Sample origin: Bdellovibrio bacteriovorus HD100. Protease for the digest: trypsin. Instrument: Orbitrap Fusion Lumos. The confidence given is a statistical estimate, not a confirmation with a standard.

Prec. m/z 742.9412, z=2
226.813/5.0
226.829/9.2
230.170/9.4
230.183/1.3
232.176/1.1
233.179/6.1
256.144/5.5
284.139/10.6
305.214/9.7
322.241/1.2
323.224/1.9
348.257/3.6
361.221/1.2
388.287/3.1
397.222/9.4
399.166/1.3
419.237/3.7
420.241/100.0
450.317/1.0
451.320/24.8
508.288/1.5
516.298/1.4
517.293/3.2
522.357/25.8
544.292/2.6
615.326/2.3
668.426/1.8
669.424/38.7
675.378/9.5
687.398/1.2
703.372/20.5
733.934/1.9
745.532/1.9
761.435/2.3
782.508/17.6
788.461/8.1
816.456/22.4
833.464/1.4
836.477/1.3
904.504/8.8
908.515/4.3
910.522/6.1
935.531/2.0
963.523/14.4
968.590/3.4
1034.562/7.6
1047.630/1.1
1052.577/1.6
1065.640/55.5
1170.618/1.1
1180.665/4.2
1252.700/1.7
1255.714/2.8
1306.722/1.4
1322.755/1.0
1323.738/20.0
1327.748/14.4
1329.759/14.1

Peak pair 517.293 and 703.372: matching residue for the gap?
Between the peaks lies a gap of 186.079, matching tryptophan (W), for which the residue mass is 186.079.

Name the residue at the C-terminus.
Lysine (K)

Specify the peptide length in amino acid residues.
It has 7 residues.

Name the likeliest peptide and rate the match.
1. [+304.2071]-DPWLFAK[+304.2071] - very high

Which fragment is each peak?
420.241: b1, 1065.640: y6, 669.424: y3, 522.357: y2, 451.320: y1, 816.456: b4, 703.372: b3, 782.508: y4, 963.523: b5, 284.139: int(PW), 305.214: intact tag, 675.378: a3, 397.222: int(PWL), 788.461: a4, 1034.562: b6, 256.144: int(PW-CO), 968.590: y5, 517.293: b2, 544.292: int(PWLF), 615.326: int(PWLFA), 935.531: a5, 733.934: prec-H2O^2+